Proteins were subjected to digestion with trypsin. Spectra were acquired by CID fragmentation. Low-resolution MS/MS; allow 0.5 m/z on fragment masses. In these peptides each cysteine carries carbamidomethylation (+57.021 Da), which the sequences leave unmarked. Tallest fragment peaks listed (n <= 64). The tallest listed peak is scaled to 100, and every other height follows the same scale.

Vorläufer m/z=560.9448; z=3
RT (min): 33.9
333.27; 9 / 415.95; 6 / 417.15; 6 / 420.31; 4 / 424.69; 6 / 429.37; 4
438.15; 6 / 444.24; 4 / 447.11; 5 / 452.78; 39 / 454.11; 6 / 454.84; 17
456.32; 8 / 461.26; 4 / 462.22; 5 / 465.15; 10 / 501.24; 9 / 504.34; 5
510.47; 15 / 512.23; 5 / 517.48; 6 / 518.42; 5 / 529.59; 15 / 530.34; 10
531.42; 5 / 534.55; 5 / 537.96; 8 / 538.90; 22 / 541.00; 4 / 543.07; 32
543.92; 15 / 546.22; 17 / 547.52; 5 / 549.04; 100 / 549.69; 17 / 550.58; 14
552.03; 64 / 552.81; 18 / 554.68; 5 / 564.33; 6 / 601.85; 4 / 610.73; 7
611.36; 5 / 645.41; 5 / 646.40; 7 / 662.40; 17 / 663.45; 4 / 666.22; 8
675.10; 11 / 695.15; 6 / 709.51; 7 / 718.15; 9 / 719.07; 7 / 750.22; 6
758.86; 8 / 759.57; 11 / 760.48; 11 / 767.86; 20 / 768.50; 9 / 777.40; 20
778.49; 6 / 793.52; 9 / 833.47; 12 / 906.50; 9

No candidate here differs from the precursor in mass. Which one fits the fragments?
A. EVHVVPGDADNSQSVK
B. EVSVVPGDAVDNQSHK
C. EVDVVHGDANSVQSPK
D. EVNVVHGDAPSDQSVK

A, peptide EVHVVPGDADNSQSVK.

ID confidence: 0.99
Marked peaks: 333.27: y3, 452.78: b9++, 461.26: y4, 465.15: b4, 501.24: b10-H2O++, 510.47: b10++, 564.33: b5, 662.40: y6, 663.45: y6 iso1, 675.10: b13++, 777.40: y7, 778.49: y7 iso1, 833.47: b8